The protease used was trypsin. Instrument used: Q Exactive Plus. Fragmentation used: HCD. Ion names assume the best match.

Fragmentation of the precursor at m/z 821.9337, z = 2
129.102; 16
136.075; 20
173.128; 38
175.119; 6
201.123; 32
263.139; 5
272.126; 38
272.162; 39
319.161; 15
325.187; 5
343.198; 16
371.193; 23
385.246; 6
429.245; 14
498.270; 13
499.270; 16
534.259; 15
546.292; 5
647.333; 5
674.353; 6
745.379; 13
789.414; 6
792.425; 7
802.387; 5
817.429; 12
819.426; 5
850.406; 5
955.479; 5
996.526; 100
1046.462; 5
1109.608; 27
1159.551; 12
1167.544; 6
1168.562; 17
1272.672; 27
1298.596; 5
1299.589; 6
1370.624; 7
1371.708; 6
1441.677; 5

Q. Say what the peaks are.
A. y1 = 175.119, y4 = 498.270, y8 = 996.526, y9 = 1109.608, y10 = 1272.672, b3 = 272.126, b4 = 371.193, b5 = 534.259, b6 = 647.333, b12 = 1371.708, internal VY = 263.139, internal PC(cam)IK = 499.270, immonium Y = 136.075

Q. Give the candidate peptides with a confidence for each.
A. DGVVYLPC(cam)IKPEPR (prob. 99%)
Apparently also in the isolation window: VKDQNYYSVAVNAGYYVTPNAK [z=3] - b3 = 343.198, y4 = 429.245, y7 = 792.425, b10 = 1168.562